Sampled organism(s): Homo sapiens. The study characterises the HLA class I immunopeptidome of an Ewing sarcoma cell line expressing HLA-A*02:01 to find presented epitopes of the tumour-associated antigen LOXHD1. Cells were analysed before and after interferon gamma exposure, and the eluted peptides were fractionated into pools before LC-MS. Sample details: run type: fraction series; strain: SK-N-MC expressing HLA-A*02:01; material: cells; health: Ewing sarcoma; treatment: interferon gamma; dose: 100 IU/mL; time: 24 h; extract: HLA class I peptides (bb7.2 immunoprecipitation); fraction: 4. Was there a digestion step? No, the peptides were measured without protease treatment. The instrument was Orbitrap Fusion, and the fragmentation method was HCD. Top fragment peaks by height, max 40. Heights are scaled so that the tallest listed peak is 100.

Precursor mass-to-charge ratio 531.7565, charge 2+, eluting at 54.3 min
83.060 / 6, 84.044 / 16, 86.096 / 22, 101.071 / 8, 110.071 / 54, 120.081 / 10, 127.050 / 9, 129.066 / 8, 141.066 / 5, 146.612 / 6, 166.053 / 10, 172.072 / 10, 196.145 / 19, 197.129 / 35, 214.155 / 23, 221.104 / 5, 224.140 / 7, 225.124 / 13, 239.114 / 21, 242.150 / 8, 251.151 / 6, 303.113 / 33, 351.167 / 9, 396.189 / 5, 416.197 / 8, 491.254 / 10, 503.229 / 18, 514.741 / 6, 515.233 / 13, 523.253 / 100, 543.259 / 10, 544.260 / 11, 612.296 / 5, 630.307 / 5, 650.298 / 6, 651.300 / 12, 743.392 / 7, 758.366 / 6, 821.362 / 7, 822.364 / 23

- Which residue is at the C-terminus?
  Methionine (M)

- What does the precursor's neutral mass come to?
  (m/z − 1.00728) × 2 = 1061.498 Da.

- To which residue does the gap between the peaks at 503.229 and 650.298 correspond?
  The difference is 147.069, which corresponds to phenylalanine (F), residue mass 147.068.

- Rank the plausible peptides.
  1) QLGNFSIHM(+15.99) | high, 99%

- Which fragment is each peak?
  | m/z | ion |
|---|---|
| 166.053 | y1+ |
| 303.113 | y2+ |
| 416.197 | y3+ |
| 503.229 | y4+ |
| 650.298 | y5+ |
| 821.362 | y7+ |
| 242.150 | b2+ |
| 239.114 | y2-CH4SO+ |
| 224.140 | b2-H2O+ |
| 225.124 | b2-NH3+ |
| 396.189 | b4-NH3+ |
| 543.259 | b5-NH3+ |
| 101.071 | a1+ |
| 214.155 | a2+ |
| 172.072 | internal GN |
| 251.151 | internal IH |
| 84.044 | imm Q-NH3 |
| 86.096 | imm L/I |
| 110.071 | imm H |
| 120.081 | imm F |

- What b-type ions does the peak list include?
  b2.